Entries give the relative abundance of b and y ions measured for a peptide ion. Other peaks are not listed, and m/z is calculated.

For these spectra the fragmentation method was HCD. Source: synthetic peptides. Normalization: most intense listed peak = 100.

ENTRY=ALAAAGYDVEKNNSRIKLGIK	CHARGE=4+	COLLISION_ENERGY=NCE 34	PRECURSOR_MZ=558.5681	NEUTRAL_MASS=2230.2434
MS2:
147.113 <100> [y1]
159.113 <3> [y3^2]
185.128 <86> [b2]
256.166 <25> [b3]
260.197 <22> [y2]
317.218 <10> [y3]
327.203 <20> [b4]
430.302 <6> [y4]
538.649 <9> [y14^3]
571.854 <5> [y10^2]
593.004 <15> [y15^3]
612.011 <50> [y16^3]
635.690 <73> [y17^3]
635.901 <12> [y11^2]
659.369 <45> [y18^3]
683.048 <51> [y19^3]
700.423 <30> [y12^2]
733.352 <7> [b8]
749.957 <22> [y13^2]
807.470 <42> [y14^2]
889.002 <14> [y15^2]
917.513 <32> [y16^2]
953.031 <28> [y17^2]
$$$$

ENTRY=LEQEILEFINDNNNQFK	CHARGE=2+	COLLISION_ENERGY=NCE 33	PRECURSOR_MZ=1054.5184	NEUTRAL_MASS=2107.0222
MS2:
147.113 <8> [y1]
243.134 <70> [b2]
294.181 <25> [y2]
371.193 <100> [b3]
422.240 <13> [y3]
500.235 <83> [b4]
536.283 <23> [y4]
613.319 <33> [b5]
650.326 <18> [y5]
726.403 <12> [b6]
764.369 <42> [y6]
855.446 <8> [b7]
879.396 <29> [y7]
993.438 <76> [y8]
1106.522 <41> [y9]
1253.591 <60> [y10]
1382.634 <50> [y11]
1495.718 <46> [y12]
1608.802 <8> [y13]
$$$$

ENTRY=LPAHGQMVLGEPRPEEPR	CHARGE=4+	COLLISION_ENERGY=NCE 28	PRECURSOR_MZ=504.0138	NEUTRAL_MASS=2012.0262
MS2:
175.119 <2> [y1]
211.144 <1> [b2]
272.172 <44> [y2]
302.664 <3> [b6^2]
368.184 <5> [b7^2]
393.875 <3> [y10^3]
401.214 <2> [y3]
417.718 <5> [b8^2]
419.240 <1> [b4]
440.735 <50> [y7^2]
505.257 <3> [y8^2]
533.767 <67> [y9^2]
577.958 <20> [y15^3]
581.294 <2> [b16^3]
590.309 <100> [y10^2]
601.637 <12> [y16^3]
604.320 <9> [b6]
627.310 <3> [y5]
633.988 <70> [y17^3]
639.844 <26> [y11^2]
705.364 <11> [y12^2]
735.361 <21> [b7]
769.393 <3> [y13^2]
797.904 <16> [y14^2]
834.429 <14> [b8]
866.433 <2> [y15^2]
880.464 <1> [y7]
901.952 <1> [y16^2]
1004.535 <1> [b10]
$$$$

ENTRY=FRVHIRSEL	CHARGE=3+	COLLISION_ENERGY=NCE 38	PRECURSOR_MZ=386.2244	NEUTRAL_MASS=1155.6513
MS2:
132.102 <100> [y1]
270.656 <13> [b4^2]
304.177 <67> [b2]
403.245 <12> [b3]
405.248 <30> [b6^2]
448.764 <20> [b7^2]
504.278 <70> [y4]
540.304 <72> [b4]
617.362 <46> [y5]
653.388 <9> [b5]
$$$$

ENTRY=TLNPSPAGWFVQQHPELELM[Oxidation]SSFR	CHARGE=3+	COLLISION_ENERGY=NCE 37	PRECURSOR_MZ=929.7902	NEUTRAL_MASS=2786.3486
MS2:
175.119 <21> [y1]
215.139 <100> [b2]
322.187 <5> [y2]
329.182 <29> [b3]
409.219 <14> [y3]
426.235 <4> [b4]
496.251 <27> [y4]
513.267 <3> [b5]
612.800 <5> [y10^2]
643.287 <6> [y5]
681.330 <8> [y11^2]
738.378 <4> [b8]
745.359 <6> [y12^2]
756.371 <15> [y6]
809.388 <4> [y13^2]
858.922 <7> [y14^2]
885.413 <11> [y7]
932.457 <13> [y15^2]
998.498 <10> [y8]
1025.496 <5> [y16^2]
1054.007 <12> [y17^2]
1071.526 <3> [b10]
1089.526 <6> [y18^2]
1127.540 <10> [y9]
1224.593 <80> [y10]
1230.094 <4> [y21^2]
1298.653 <33> [b12]
1343.658 <3> [y23^2]
1361.652 <21> [y11]
1426.711 <17> [b13]
1489.710 <9> [y12]
1617.769 <6> [y13]
1716.837 <4> [y14]
$$$$

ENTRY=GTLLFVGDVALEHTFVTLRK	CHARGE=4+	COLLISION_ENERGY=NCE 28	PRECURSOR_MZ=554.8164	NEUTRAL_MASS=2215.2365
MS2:
147.113 <1> [y1]
159.076 <6> [b2]
272.160 <8> [b3]
303.214 <1> [y2]
385.245 <6> [b4]
415.243 <1> [y10^3]
438.922 <1> [y11^3]
471.945 <3> [y12^3]
501.298 <4> [y8^2]
510.288 <1> [y13^3]
517.346 <5> [y4]
529.295 <5> [y14^3]
532.313 <2> [b5]
562.318 <5> [y15^3]
565.819 <7> [y9^2]
611.340 <8> [y16^3]
616.414 <3> [y5]
622.362 <18> [y10^2]
649.035 <1> [y17^3]
657.880 <38> [y11^2]
707.414 <12> [y12^2]
763.482 <3> [y6]
764.928 <12> [y13^2]
793.438 <100> [y14^2]
803.430 <1> [b8]
842.973 <44> [y15^2]
864.530 <5> [y7]
916.507 <16> [y16^2]
973.535 <1> [b10]
1001.589 <4> [y8]
1130.632 <3> [y9]
1243.716 <1> [y10]
$$$$

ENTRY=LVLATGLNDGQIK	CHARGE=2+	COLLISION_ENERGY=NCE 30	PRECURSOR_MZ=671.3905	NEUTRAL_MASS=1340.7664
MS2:
147.113 <11> [y1]
213.160 <100> [b2]
260.197 <6> [y2]
326.244 <36> [b3]
388.255 <2> [y3]
397.281 <10> [b4]
445.277 <19> [y4]
473.254 <12> [y9^2]
498.329 <2> [b5]
508.772 <3> [y10^2]
555.350 <2> [b6]
560.304 <10> [y5]
565.314 <4> [y11^2]
674.347 <25> [y6]
787.431 <13> [y7]
844.452 <56> [y8]
945.500 <67> [y9]
1016.537 <53> [y10]
1129.621 <51> [y11]
1228.690 <1> [y12]
$$$$

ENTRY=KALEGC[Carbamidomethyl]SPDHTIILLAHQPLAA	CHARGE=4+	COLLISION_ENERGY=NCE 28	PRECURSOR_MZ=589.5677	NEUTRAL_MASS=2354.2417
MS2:
161.092 <27> [y2]
200.139 <1> [b2]
313.223 <1> [b3]
371.229 <1> [y4]
442.266 <1> [b4]
548.248 <4> [b10^2]
598.772 <10> [b11^2]
619.661 <6> [y17^3]
655.314 <12> [b12^2]
662.347 <100> [b18^3]
694.698 <20> [b19^3]
707.383 <2> [y7]
711.856 <15> [b13^2]
732.393 <36> [b20^3]
756.072 <12> [b21^3]
768.398 <10> [b14^2]
820.468 <2> [y8]
824.940 <3> [b15^2]
860.459 <4> [b16^2]
928.988 <5> [y17^2]
993.017 <10> [b18^2]
$$$$

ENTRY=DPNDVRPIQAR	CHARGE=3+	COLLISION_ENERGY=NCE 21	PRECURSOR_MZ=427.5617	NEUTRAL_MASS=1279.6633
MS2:
175.119 <2> [y1]
213.087 <11> [b2]
246.156 <3> [y2]
292.679 <7> [y5^2]
327.130 <5> [b3]
349.167 <5> [b6^2]
370.730 <26> [y6^2]
374.215 <11> [y3]
420.264 <79> [y7^2]
442.157 <13> [b4]
454.235 <1> [b8^2]
477.778 <39> [y8^2]
487.299 <1> [y4]
518.265 <1> [b9^2]
534.799 <100> [y9^2]
583.325 <9> [y10^2]
584.352 <12> [y5]
$$$$

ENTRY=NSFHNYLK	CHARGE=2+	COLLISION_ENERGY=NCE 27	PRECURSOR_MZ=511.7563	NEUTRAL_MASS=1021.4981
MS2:
147.113 <79> [y1]
202.082 <44> [b2]
260.197 <20> [y2]
337.685 <25> [y5^2]
349.151 <15> [b3]
382.162 <6> [b6^2]
411.219 <64> [y6^2]
423.260 <12> [y3]
454.735 <98> [y7^2]
486.210 <20> [b4]
537.303 <48> [y4]
600.253 <16> [b5]
674.362 <100> [y5]
763.316 <55> [b6]
821.430 <84> [y6]
876.400 <46> [b7]
908.462 <21> [y7]
$$$$

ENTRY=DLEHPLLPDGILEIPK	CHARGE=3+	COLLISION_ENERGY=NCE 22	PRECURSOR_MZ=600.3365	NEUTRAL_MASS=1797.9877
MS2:
147.113 <1> [y1]
229.118 <2> [b2]
244.166 <7> [y2]
300.192 <4> [y5^2]
353.182 <2> [b6^2]
356.734 <2> [y6^2]
357.250 <3> [y3]
358.161 <1> [b3]
385.245 <1> [y7^2]
409.724 <8> [b7^2]
458.250 <3> [b8^2]
486.292 <7> [y4]
491.284 <100> [y9^2]
495.220 <3> [b4]
515.764 <1> [b9^2]
544.275 <5> [b10^2]
547.826 <3> [y10^2]
599.376 <26> [y5]
600.817 <5> [b11^2]
652.895 <1> [y12^2]
657.359 <2> [b12^2]
705.357 <12> [b6]
712.460 <2> [y6]
721.424 <1> [y13^2]
721.880 <2> [b13^2]
769.482 <8> [y7]
778.422 <1> [b14^2]
785.946 <4> [y14^2]
818.441 <56> [b7]
884.509 <7> [y8]
981.562 <12> [y9]
1030.520 <2> [b9]
1087.542 <9> [b10]
1094.646 <1> [y10]
1200.626 <2> [b11]
1304.782 <1> [y12]
1442.753 <1> [b13]
$$$$

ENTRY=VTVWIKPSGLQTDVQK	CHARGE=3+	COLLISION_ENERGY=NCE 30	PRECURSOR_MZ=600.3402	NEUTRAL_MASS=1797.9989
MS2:
138.089 <2> [y2^2]
147.113 <15> [y1]
201.123 <54> [b2]
275.171 <10> [y2]
359.690 <2> [y6^2]
374.240 <10> [y3]
486.271 <6> [b4]
489.267 <7> [y4]
536.785 <21> [y10^2]
590.314 <23> [y5]
599.355 <2> [b5]
600.833 <81> [y11^2]
657.375 <30> [y12^2]
718.373 <16> [y6]
750.414 <100> [y13^2]
799.949 <71> [y14^2]
850.473 <34> [y15^2]
888.479 <5> [y8]
975.511 <6> [y9]
1072.563 <95> [y10]
1200.658 <13> [y11]
1313.742 <4> [y12]
$$$$

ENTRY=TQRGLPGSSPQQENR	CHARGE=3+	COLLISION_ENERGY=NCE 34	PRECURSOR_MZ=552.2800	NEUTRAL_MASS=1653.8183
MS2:
175.119 <11> [y1]
230.114 <3> [b2]
273.635 <2> [y4^2]
289.162 <14> [y2]
327.190 <4> [b6^2]
337.664 <4> [y5^2]
355.701 <7> [b7^2]
386.191 <100> [y6^2]
399.217 <11> [b8^2]
418.204 <17> [y3]
429.707 <10> [y7^2]
442.733 <3> [b9^2]
443.236 <6> [b4]
546.263 <49> [y4]
550.260 <9> [y10^2]
556.320 <46> [b5]
674.322 <30> [y5]
683.839 <4> [b13^2]
710.394 <18> [b7]
771.374 <82> [y6]
797.426 <13> [b8]
858.406 <8> [y7]
884.458 <44> [b9]
945.438 <4> [y8]
1002.460 <7> [y9]
$$$$

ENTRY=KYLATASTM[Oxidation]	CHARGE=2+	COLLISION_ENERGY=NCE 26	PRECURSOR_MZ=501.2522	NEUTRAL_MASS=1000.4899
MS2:
166.053 <100> [y1]
267.101 <27> [y2]
292.166 <5> [b2]
354.133 <12> [y3]
405.250 <10> [b3]
425.170 <8> [y4]
476.287 <12> [b4]
526.218 <6> [y5]
577.334 <11> [b5]
597.255 <7> [y6]
648.372 <18> [b6]
710.339 <2> [y7]
735.404 <12> [b7]
836.451 <23> [b8]
$$$$